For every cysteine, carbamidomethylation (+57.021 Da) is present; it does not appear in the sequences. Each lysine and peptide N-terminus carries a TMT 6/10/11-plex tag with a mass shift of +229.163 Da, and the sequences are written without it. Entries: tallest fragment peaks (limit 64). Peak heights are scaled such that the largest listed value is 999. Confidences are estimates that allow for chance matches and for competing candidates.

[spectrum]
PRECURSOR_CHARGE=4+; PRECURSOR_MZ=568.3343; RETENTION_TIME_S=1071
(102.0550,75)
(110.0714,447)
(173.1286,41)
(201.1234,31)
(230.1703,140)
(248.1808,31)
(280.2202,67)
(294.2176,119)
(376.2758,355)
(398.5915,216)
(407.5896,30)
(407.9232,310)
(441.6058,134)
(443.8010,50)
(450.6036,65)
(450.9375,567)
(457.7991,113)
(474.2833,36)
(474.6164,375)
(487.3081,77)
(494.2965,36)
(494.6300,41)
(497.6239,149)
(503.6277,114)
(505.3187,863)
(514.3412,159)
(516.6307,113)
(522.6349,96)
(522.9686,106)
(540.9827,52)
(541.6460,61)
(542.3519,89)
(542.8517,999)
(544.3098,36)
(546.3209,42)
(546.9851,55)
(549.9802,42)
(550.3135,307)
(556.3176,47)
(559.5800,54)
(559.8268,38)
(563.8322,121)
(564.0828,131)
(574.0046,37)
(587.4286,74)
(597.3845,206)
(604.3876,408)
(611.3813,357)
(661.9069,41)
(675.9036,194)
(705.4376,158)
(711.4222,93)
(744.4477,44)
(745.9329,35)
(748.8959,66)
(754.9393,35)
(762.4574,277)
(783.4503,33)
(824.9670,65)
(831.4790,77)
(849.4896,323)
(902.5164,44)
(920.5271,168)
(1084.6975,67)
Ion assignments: imm. E 102.0550; imm. H 110.0714; internal TV-CO 173.1286; internal TV 201.1234; tag ion 230.1703; b1 2+ 294.2176; y1 376.2758; b7 3+ 407.9232; b8 3+ 450.9375; b4 2+ 457.7991; b9 3+ 474.6164; y2-H2O 487.3081; b10 3+ 503.6277; y2 505.3187; b5 2+ 514.3412; b11 3+ 522.6349; b11 3+ iso1 522.9686; b6 2+ 542.8517; b12 3+ 556.3176; p-H2O 4+ 563.8322; p-NH3 4+ 564.0828; b1 587.4286; y3 604.3876; b7 2+ 611.3813; b8 2+ 675.9036; y4 705.4376; b9 2+ 711.4222; y5-H2O 744.4477; b10-H2O 2+ 745.9329; b10 2+ 754.9393; y5 762.4574; b11 2+ 783.4503; b12-H2O 2+ 824.9670; y6-H2O 831.4790; y6 849.4896; y7-H2O 902.5164; y7 920.5271; b6 1084.6975
Ranking:
#1 KPMVLGHEASGTVEK: 99%
Modifications: only the fixed ones; Molecular formula: C92[13C]12H175N22[15N]3O28S; Theoretical neutral mass: 2269.3073 Da; Precursor mass error: +0.4 ppm; Share of listed intensity explained: 79%; Cleavages seen: 12 of 14; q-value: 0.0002; Order not fixed by the main ion series: P2-V4

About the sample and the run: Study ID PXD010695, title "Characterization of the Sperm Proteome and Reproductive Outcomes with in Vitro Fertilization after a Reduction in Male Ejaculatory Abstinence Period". Sample origin: Homo sapiens. Recorded for this sample: material: sperm from semen; clinical group: normal. Protease used: trypsin. Fragment spectra were generated by HCD and measured on Orbitrap Fusion.